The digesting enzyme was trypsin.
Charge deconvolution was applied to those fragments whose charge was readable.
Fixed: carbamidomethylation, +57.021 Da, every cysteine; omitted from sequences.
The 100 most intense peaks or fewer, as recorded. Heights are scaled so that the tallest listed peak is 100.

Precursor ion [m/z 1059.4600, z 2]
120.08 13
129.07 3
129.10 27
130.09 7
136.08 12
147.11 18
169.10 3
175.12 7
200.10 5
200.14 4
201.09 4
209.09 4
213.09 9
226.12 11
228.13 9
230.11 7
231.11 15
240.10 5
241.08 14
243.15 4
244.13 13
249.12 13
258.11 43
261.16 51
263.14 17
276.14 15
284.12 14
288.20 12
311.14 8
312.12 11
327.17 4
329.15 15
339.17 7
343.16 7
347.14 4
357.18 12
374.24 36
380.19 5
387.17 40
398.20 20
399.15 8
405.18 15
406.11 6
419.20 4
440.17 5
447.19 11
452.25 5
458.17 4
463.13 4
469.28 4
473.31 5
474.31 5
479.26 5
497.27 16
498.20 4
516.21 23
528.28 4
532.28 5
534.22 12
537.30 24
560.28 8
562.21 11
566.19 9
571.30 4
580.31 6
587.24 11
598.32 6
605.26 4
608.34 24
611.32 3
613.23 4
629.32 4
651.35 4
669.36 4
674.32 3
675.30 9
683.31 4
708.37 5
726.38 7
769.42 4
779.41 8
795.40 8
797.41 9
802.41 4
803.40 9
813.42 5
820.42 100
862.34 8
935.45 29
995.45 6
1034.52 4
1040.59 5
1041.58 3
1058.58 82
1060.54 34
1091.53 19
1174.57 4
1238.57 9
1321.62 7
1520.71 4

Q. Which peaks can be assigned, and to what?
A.
147.11 → y(1) +K
261.16 → y(2) +N
374.24 → y(3) +L
537.30 → y(4) +Y
608.34 → y(5) +A
820.42 → y(7) +PD
935.45 → y(8) +D
1034.52 → y(9) +V
1091.53 → y(10) +G
1238.57 → y(11) +M(ox)
405.18 → b(3) +EFQ
534.22 → b(4) +E
605.26 → b(5) +A
129.10 → y(1)-H2O
130.09 → y(1)-NH3
243.15 → y(2)-H2O
244.13 → y(2)-NH3
802.41 → y(7)-H2O
803.40 → y(7)-NH3
1174.57 → y(11)-CH4SO
1321.62 → y(12)-CH4SO
1520.71 → y(14)-CH4SO
387.17 → b(3)-H2O
516.21 → b(4)-H2O
587.24 → b(5)-H2O
862.34 → b(7)-H2O
249.12 → a(2)
200.10 → internal-AQ
200.14 → internal-LN-CO
201.09 → internal-EA
213.09 → internal-DP
228.13 → internal-LN
230.11 → internal-QE-CO
240.10 → internal-QE-H2O
258.11 → internal-QE
276.14 → internal-FQ
284.12 → internal-PDA
311.14 → internal-QEA-H2O
329.15 → internal-QEA
347.14 → internal-AQM(ox)
399.15 → internal-DPDA
447.19 → internal-PDAY
560.28 → internal-PDAYL
674.32 → internal-PDAYLN
120.08 → imm F
136.08 → imm Y

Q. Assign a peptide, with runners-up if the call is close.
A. EFQEAQM(ox)M(ox)GVDPDAYLNK
Assignment confidence: very likely
Other possibilities: EQFEAQM(ox)M(ox)GVDPDAYLNK (long shot)
The order of two neighbouring residues is in doubt.

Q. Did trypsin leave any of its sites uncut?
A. No missed cleavages.

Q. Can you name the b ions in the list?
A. b3, b4 and b5.

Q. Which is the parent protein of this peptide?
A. Myosin-VIIa isoform X1 (LOC118273718, A0A9R0ENE9, Spodoptera frugiperda), residues 1073 to 1090; it is shared, with other genes numbering 2.

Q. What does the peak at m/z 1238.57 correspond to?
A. The peak at m/z 1238.57 comes from y(11), that is, the last 11 residues (MGVDPDAYLNK), charge 1+.